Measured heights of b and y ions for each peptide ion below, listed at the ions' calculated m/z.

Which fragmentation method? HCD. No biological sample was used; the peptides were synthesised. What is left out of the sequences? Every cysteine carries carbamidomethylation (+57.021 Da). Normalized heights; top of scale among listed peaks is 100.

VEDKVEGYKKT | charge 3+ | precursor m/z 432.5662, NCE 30
peak_mz=824.451 | int=21.0 | assignment=y7
peak_mz=725.383 | int=27.0 | assignment=y6
peak_mz=598.812 | int=100.0 | assignment=y10 2+
peak_mz=596.340 | int=21.0 | assignment=y5
peak_mz=571.309 | int=21.0 | assignment=b5
peak_mz=534.290 | int=75.0 | assignment=y9 2+
peak_mz=476.777 | int=38.0 | assignment=y8 2+
peak_mz=472.240 | int=24.0 | assignment=b4
peak_mz=376.255 | int=9.0 | assignment=y3
peak_mz=248.160 | int=38.0 | assignment=y2
peak_mz=229.118 | int=23.0 | assignment=b2
peak_mz=120.066 | int=69.0 | assignment=y1

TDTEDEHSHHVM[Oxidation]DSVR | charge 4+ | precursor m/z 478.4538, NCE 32
peak_mz=1083.500 | int=3.0 | assignment=y9
peak_mz=1052.392 | int=1.0 | assignment=b9
peak_mz=996.468 | int=3.0 | assignment=y8
peak_mz=859.409 | int=10.0 | assignment=y7
peak_mz=819.310 | int=1.0 | assignment=b14 2+
peak_mz=797.339 | int=20.0 | assignment=y13 2+
peak_mz=732.818 | int=46.0 | assignment=y12 2+
peak_mz=722.350 | int=20.0 | assignment=y6
peak_mz=675.304 | int=16.0 | assignment=y11 2+
peak_mz=623.282 | int=28.0 | assignment=y5
peak_mz=610.783 | int=30.0 | assignment=y10 2+
peak_mz=603.920 | int=51.0 | assignment=y15 3+
peak_mz=565.578 | int=100.0 | assignment=y14 3+
peak_mz=542.254 | int=34.0 | assignment=y9 2+
peak_mz=531.895 | int=25.0 | assignment=y13 3+
peak_mz=498.738 | int=13.0 | assignment=y8 2+
peak_mz=488.881 | int=28.0 | assignment=y12 3+
peak_mz=476.246 | int=16.0 | assignment=y4
peak_mz=450.539 | int=9.0 | assignment=y11 3+
peak_mz=447.172 | int=2.0 | assignment=b4
peak_mz=430.208 | int=34.0 | assignment=y7 2+
peak_mz=407.524 | int=12.0 | assignment=y10 3+
peak_mz=361.679 | int=9.0 | assignment=y6 2+
peak_mz=361.219 | int=29.0 | assignment=y3
peak_mz=318.130 | int=3.0 | assignment=b3
peak_mz=274.187 | int=2.0 | assignment=y2
peak_mz=217.082 | int=58.0 | assignment=b2
peak_mz=175.119 | int=18.0 | assignment=y1

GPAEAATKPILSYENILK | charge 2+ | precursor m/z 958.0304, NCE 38
peak_mz=1428.737 | int=5.0 | assignment=b14
peak_mz=1317.778 | int=6.0 | assignment=y11
peak_mz=1189.683 | int=38.0 | assignment=y10
peak_mz=1136.631 | int=12.0 | assignment=b12
peak_mz=1049.599 | int=6.0 | assignment=b11
peak_mz=979.546 | int=12.0 | assignment=y8
peak_mz=866.462 | int=22.0 | assignment=y7
peak_mz=779.430 | int=13.0 | assignment=y6
peak_mz=726.378 | int=13.0 | assignment=b8
peak_mz=616.366 | int=14.0 | assignment=y5
peak_mz=598.283 | int=15.0 | assignment=b7
peak_mz=497.235 | int=19.0 | assignment=b6
peak_mz=487.324 | int=16.0 | assignment=y4
peak_mz=426.198 | int=25.0 | assignment=b5
peak_mz=373.281 | int=9.0 | assignment=y3
peak_mz=355.161 | int=57.0 | assignment=b4
peak_mz=260.197 | int=51.0 | assignment=y2
peak_mz=226.119 | int=100.0 | assignment=b3
peak_mz=155.081 | int=90.0 | assignment=b2
peak_mz=147.113 | int=47.0 | assignment=y1

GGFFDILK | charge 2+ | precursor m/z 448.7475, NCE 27
peak_mz=782.445 | int=17.0 | assignment=y6
peak_mz=637.298 | int=2.0 | assignment=b6
peak_mz=635.376 | int=100.0 | assignment=y5
peak_mz=524.214 | int=1.0 | assignment=b5
peak_mz=488.308 | int=37.0 | assignment=y4
peak_mz=391.726 | int=32.0 | assignment=y6 2+
peak_mz=373.281 | int=10.0 | assignment=y3
peak_mz=318.192 | int=2.0 | assignment=y5 2+
peak_mz=262.119 | int=12.0 | assignment=b3
peak_mz=260.197 | int=15.0 | assignment=y2
peak_mz=147.113 | int=16.0 | assignment=y1
peak_mz=115.050 | int=10.0 | assignment=b2

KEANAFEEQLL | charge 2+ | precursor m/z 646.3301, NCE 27
peak_mz=1160.558 | int=14.0 | assignment=b10
peak_mz=1047.474 | int=100.0 | assignment=b9
peak_mz=919.416 | int=23.0 | assignment=b8
peak_mz=790.373 | int=27.0 | assignment=b7
peak_mz=661.330 | int=19.0 | assignment=b6
peak_mz=580.783 | int=10.0 | assignment=b10 2+
peak_mz=524.241 | int=20.0 | assignment=b9 2+
peak_mz=514.262 | int=11.0 | assignment=b5
peak_mz=502.287 | int=2.0 | assignment=y4
peak_mz=460.211 | int=15.0 | assignment=b8 2+
peak_mz=443.225 | int=4.0 | assignment=b4
peak_mz=395.690 | int=6.0 | assignment=b7 2+
peak_mz=373.245 | int=4.0 | assignment=y3
peak_mz=329.182 | int=3.0 | assignment=b3
peak_mz=245.186 | int=30.0 | assignment=y2
peak_mz=132.102 | int=11.0 | assignment=y1

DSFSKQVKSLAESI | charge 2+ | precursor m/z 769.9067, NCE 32
peak_mz=1191.637 | int=14.3 | assignment=b11
peak_mz=1189.679 | int=14.3 | assignment=y11
peak_mz=1120.600 | int=14.3 | assignment=b10
peak_mz=1102.647 | int=14.3 | assignment=y10
peak_mz=1007.516 | int=14.3 | assignment=b9
peak_mz=974.552 | int=21.4 | assignment=y9
peak_mz=920.484 | int=14.3 | assignment=b8
peak_mz=846.493 | int=14.3 | assignment=y8
peak_mz=792.389 | int=64.3 | assignment=b7
peak_mz=747.425 | int=35.7 | assignment=y7
peak_mz=712.393 | int=21.4 | assignment=y13 2+
peak_mz=704.359 | int=28.6 | assignment=b13 2+
peak_mz=693.320 | int=50.0 | assignment=b6
peak_mz=660.843 | int=14.3 | assignment=b12 2+
peak_mz=596.322 | int=7.1 | assignment=b11 2+
peak_mz=565.262 | int=14.3 | assignment=b5
peak_mz=560.803 | int=7.1 | assignment=b10 2+
peak_mz=504.261 | int=14.3 | assignment=b9 2+
peak_mz=437.167 | int=28.6 | assignment=b4
peak_mz=419.214 | int=14.3 | assignment=y4
peak_mz=350.135 | int=21.4 | assignment=b3
peak_mz=219.134 | int=100.0 | assignment=y2
peak_mz=203.066 | int=35.7 | assignment=b2
peak_mz=132.102 | int=50.0 | assignment=y1

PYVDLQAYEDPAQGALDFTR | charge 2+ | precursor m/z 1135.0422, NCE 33
peak_mz=1909.893 | int=1.0 | assignment=y17
peak_mz=1794.866 | int=1.0 | assignment=y16
peak_mz=1681.782 | int=4.0 | assignment=y15
peak_mz=1553.723 | int=14.0 | assignment=y14
peak_mz=1482.686 | int=15.0 | assignment=y13
peak_mz=1319.623 | int=13.0 | assignment=y12
peak_mz=1194.531 | int=5.0 | assignment=b10
peak_mz=1190.580 | int=15.0 | assignment=y11
peak_mz=1079.504 | int=1.0 | assignment=b9
peak_mz=1075.553 | int=100.0 | assignment=y10
peak_mz=978.500 | int=3.0 | assignment=y9
peak_mz=950.462 | int=2.0 | assignment=b8
peak_mz=907.463 | int=5.0 | assignment=y8
peak_mz=787.398 | int=9.0 | assignment=b7
peak_mz=779.405 | int=13.0 | assignment=y7
peak_mz=722.383 | int=3.0 | assignment=y6
peak_mz=716.361 | int=12.0 | assignment=b6
peak_mz=651.346 | int=5.0 | assignment=y5
peak_mz=588.303 | int=13.0 | assignment=b5
peak_mz=538.262 | int=7.0 | assignment=y4
peak_mz=475.219 | int=50.0 | assignment=b4
peak_mz=423.235 | int=21.0 | assignment=y3
peak_mz=360.192 | int=16.0 | assignment=b3
peak_mz=276.167 | int=3.0 | assignment=y2
peak_mz=261.123 | int=44.0 | assignment=b2
peak_mz=175.119 | int=4.0 | assignment=y1

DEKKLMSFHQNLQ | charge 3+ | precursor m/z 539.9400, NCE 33
peak_mz=1117.546 | int=1.0 | assignment=y9
peak_mz=1116.551 | int=2.0 | assignment=b9
peak_mz=979.492 | int=1.0 | assignment=b8
peak_mz=832.423 | int=1.0 | assignment=b7
peak_mz=745.391 | int=3.0 | assignment=b6
peak_mz=736.372 | int=10.0 | assignment=b12 2+
peak_mz=687.372 | int=1.0 | assignment=y11 2+
peak_mz=679.830 | int=40.0 | assignment=b11 2+
peak_mz=623.324 | int=11.0 | assignment=y10 2+
peak_mz=622.808 | int=15.0 | assignment=b10 2+
peak_mz=614.351 | int=5.0 | assignment=b5
peak_mz=559.277 | int=7.0 | assignment=y9 2+
peak_mz=558.779 | int=13.0 | assignment=b9 2+
peak_mz=502.262 | int=2.0 | assignment=y4
peak_mz=501.267 | int=6.0 | assignment=b4
peak_mz=373.172 | int=2.0 | assignment=b3
peak_mz=260.160 | int=9.0 | assignment=y2
peak_mz=245.077 | int=5.0 | assignment=b2
peak_mz=147.076 | int=100.0 | assignment=y1

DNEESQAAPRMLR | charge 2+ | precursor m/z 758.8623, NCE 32
peak_mz=1342.606 | int=8.0 | assignment=b12
peak_mz=1098.481 | int=2.0 | assignment=b10
peak_mz=1029.562 | int=2.0 | assignment=y9
peak_mz=814.472 | int=2.0 | assignment=y7
peak_mz=774.290 | int=3.0 | assignment=b7
peak_mz=743.435 | int=4.0 | assignment=y6
peak_mz=701.349 | int=100.0 | assignment=y12 2+
peak_mz=672.397 | int=5.0 | assignment=y5
peak_mz=644.327 | int=4.0 | assignment=y11 2+
peak_mz=579.806 | int=17.0 | assignment=y10 2+
peak_mz=575.194 | int=2.0 | assignment=b5
peak_mz=515.285 | int=21.0 | assignment=y9 2+
peak_mz=488.162 | int=4.0 | assignment=b4
peak_mz=471.769 | int=3.0 | assignment=y8 2+
peak_mz=419.243 | int=3.0 | assignment=y3
peak_mz=407.739 | int=2.0 | assignment=y7 2+
peak_mz=359.120 | int=8.0 | assignment=b3
peak_mz=288.203 | int=2.0 | assignment=y2
peak_mz=230.077 | int=10.0 | assignment=b2
peak_mz=175.119 | int=20.0 | assignment=y1

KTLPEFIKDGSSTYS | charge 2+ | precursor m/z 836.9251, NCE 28
peak_mz=1544.748 | int=3.0 | assignment=y14
peak_mz=1443.700 | int=10.0 | assignment=y13
peak_mz=1330.616 | int=77.0 | assignment=y12
peak_mz=1303.689 | int=4.0 | assignment=b12
peak_mz=1233.563 | int=6.0 | assignment=y11
peak_mz=1216.657 | int=8.0 | assignment=b11
peak_mz=1104.521 | int=17.0 | assignment=y10
peak_mz=1072.604 | int=12.0 | assignment=b9
peak_mz=844.368 | int=43.0 | assignment=y8
peak_mz=829.482 | int=36.0 | assignment=b7
peak_mz=784.404 | int=21.0 | assignment=b14 2+
peak_mz=722.354 | int=16.0 | assignment=y13 2+
peak_mz=716.398 | int=20.0 | assignment=b6
peak_mz=716.273 | int=4.0 | assignment=y7
peak_mz=702.872 | int=7.0 | assignment=b13 2+
peak_mz=665.812 | int=14.0 | assignment=y12 2+
peak_mz=652.348 | int=4.0 | assignment=b12 2+
peak_mz=608.832 | int=2.0 | assignment=b11 2+
peak_mz=569.329 | int=19.0 | assignment=b5
peak_mz=457.193 | int=3.0 | assignment=y4
peak_mz=440.287 | int=3.0 | assignment=b4
peak_mz=370.161 | int=7.0 | assignment=y3
peak_mz=343.234 | int=100.0 | assignment=b3
peak_mz=269.113 | int=37.0 | assignment=y2
peak_mz=230.150 | int=25.0 | assignment=b2

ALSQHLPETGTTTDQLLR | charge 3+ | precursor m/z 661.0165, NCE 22
peak_mz=1135.574 | int=18.8 | assignment=b11
peak_mz=1034.526 | int=18.8 | assignment=b10
peak_mz=1004.537 | int=18.8 | assignment=y9
peak_mz=977.505 | int=12.5 | assignment=b9
peak_mz=947.516 | int=18.8 | assignment=y8
peak_mz=898.961 | int=43.8 | assignment=y16 2+
peak_mz=876.457 | int=25.0 | assignment=b8
peak_mz=846.468 | int=62.5 | assignment=y7
peak_mz=747.415 | int=6.2 | assignment=b7
peak_mz=745.420 | int=100.0 | assignment=y6
peak_mz=669.338 | int=6.2 | assignment=b13 2+
peak_mz=666.344 | int=18.8 | assignment=y12 2+
peak_mz=650.362 | int=37.5 | assignment=b6
peak_mz=644.373 | int=68.8 | assignment=y5
peak_mz=618.815 | int=18.8 | assignment=b12 2+
peak_mz=568.291 | int=37.5 | assignment=b11 2+
peak_mz=553.296 | int=18.8 | assignment=y10 2+
peak_mz=529.346 | int=25.0 | assignment=y4
peak_mz=517.767 | int=18.8 | assignment=b10 2+
peak_mz=489.256 | int=18.8 | assignment=b9 2+
peak_mz=474.261 | int=12.5 | assignment=y8 2+
peak_mz=438.732 | int=12.5 | assignment=b8 2+
peak_mz=423.738 | int=31.2 | assignment=y7 2+
peak_mz=401.287 | int=12.5 | assignment=y3
peak_mz=373.214 | int=12.5 | assignment=y6 2+
peak_mz=288.203 | int=18.8 | assignment=y2
peak_mz=185.128 | int=25.0 | assignment=b2
peak_mz=175.119 | int=25.0 | assignment=y1

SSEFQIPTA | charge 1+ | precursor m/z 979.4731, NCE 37
peak_mz=579.241 | int=13.4 | assignment=b5
peak_mz=451.182 | int=43.3 | assignment=b4
peak_mz=401.239 | int=6.0 | assignment=y4
peak_mz=304.114 | int=100.0 | assignment=b3
peak_mz=288.155 | int=59.7 | assignment=y3
peak_mz=191.103 | int=17.9 | assignment=y2
peak_mz=175.071 | int=29.9 | assignment=b2

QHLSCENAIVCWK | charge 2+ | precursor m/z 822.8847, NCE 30
peak_mz=1379.645 | int=51.9 | assignment=y11
peak_mz=1312.577 | int=2.5 | assignment=b11
peak_mz=1266.561 | int=82.7 | assignment=y10
peak_mz=1179.529 | int=27.1 | assignment=y9
peak_mz=1152.547 | int=8.6 | assignment=b10
peak_mz=1053.478 | int=14.8 | assignment=b9
peak_mz=1019.498 | int=21.0 | assignment=y8
peak_mz=940.394 | int=11.1 | assignment=b8
peak_mz=890.455 | int=19.8 | assignment=y7
peak_mz=776.412 | int=13.6 | assignment=y6
peak_mz=758.855 | int=22.2 | assignment=y12 2+
peak_mz=705.375 | int=17.3 | assignment=y5
peak_mz=690.326 | int=2.5 | assignment=y11 2+
peak_mz=592.291 | int=62.9 | assignment=y4
peak_mz=493.223 | int=100.0 | assignment=y3
peak_mz=470.701 | int=3.7 | assignment=b8 2+
peak_mz=466.241 | int=2.5 | assignment=b4
peak_mz=435.182 | int=1.2 | assignment=b7 2+
peak_mz=379.209 | int=39.5 | assignment=b3
peak_mz=333.192 | int=48.1 | assignment=y2
peak_mz=266.125 | int=46.9 | assignment=b2
peak_mz=147.113 | int=16.1 | assignment=y1

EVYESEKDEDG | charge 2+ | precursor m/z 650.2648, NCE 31
peak_mz=1071.411 | int=85.0 | assignment=y9
peak_mz=908.348 | int=61.0 | assignment=y8
peak_mz=779.305 | int=100.0 | assignment=y7
peak_mz=692.273 | int=22.0 | assignment=y6
peak_mz=563.231 | int=31.0 | assignment=y5
peak_mz=536.209 | int=9.0 | assignment=y9 2+
peak_mz=392.182 | int=7.0 | assignment=b3
peak_mz=229.118 | int=58.0 | assignment=b2
peak_mz=191.066 | int=30.0 | assignment=y2